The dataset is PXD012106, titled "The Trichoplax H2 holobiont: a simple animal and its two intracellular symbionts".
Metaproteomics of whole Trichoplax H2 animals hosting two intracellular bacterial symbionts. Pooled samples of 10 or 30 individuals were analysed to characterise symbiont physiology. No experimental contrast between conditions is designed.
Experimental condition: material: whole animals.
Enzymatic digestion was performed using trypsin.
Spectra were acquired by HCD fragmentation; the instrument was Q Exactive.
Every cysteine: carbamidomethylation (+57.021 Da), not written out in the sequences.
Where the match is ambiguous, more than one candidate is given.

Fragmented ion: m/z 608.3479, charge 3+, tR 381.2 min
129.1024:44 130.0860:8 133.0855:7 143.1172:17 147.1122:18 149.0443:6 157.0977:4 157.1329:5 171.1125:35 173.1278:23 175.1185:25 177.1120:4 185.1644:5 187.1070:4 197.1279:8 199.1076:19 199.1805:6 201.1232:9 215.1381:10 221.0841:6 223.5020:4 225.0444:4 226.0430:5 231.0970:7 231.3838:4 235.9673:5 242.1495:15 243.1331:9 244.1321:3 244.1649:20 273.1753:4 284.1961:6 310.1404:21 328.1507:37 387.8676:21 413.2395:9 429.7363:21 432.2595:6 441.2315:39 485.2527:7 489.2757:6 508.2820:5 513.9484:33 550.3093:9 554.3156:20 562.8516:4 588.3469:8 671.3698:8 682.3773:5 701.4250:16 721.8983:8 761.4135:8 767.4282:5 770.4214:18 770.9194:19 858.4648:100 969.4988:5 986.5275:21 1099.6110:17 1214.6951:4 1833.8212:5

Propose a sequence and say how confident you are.
LGIPTEILQPSEIKER
How sure: 99%

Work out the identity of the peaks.
y1 175.1185
y3 432.2595
y4++ 273.1753
y6 761.4135
y7 858.4648
y7++ 429.7363
y8 986.5275
y9 1099.6110
y9++ 550.3093
y11++ 671.3698
y12++ 721.8983
y13++ 770.4214
y13+++ 513.9484
b2 171.1125
b3 284.1961
y8-NH3 969.4988
y8-NH3++ 485.2527
a2 143.1172
int. PTE-H2O 310.1404
int. PTE 328.1507
int. IPTE 441.2315
int. PTEIL 554.3156
int. PTEILQ 682.3773
y13++ 13C 770.9194